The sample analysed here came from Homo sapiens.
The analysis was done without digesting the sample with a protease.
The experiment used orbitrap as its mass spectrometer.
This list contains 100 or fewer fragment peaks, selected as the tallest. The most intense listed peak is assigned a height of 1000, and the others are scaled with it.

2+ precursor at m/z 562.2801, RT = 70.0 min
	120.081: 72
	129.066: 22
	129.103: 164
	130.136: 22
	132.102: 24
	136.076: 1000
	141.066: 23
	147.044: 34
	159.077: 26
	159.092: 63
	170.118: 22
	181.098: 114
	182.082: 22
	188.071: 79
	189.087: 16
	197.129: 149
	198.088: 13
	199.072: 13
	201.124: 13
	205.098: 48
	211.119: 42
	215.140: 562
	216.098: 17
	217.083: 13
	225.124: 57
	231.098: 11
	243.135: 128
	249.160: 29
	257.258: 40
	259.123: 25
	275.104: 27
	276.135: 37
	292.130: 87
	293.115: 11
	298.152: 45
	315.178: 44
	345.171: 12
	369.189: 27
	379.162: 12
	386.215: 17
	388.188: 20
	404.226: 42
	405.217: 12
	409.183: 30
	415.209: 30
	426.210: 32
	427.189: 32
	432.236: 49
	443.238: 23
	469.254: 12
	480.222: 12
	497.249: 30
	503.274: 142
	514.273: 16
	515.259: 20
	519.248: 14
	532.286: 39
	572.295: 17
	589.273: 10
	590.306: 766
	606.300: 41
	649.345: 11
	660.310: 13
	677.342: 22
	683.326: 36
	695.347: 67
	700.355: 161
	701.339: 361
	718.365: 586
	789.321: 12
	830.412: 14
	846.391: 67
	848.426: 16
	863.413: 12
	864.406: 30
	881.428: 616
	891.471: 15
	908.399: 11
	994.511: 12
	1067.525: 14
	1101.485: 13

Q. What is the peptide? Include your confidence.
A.
1) ELYQSARAW | 99%

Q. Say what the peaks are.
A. immonium Y (136.076); internal SA-H2O (141.066); internal SA (159.077); immonium W (159.092); internal QS-H2O (198.088); y1 (205.098); a2 (215.140); internal QS (216.098); b2-H2O (225.124); b2 (243.135); y2 (276.135); internal YQ (292.130); internal SAR (315.178); internal YQS (379.162); internal SARA (386.215); b3-H2O (388.188); internal LYQ (405.217); y3-NH3 (415.209); y3 (432.236); internal QSAR (443.238); y4 (503.274); y5-H2O (572.295); y5 (590.306); y6-H2O (700.355); y6-NH3 (701.339); y6 (718.365); b7-H2O (830.412); b7 (848.426); y7-H2O (863.413); y7-NH3 (864.406); y7 (881.428); y8 (994.511)

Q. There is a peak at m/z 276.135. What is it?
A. Identity of m/z 276.135: y2 - the last 2 residues (AW), charge 1+.

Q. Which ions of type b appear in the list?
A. b2 and b7.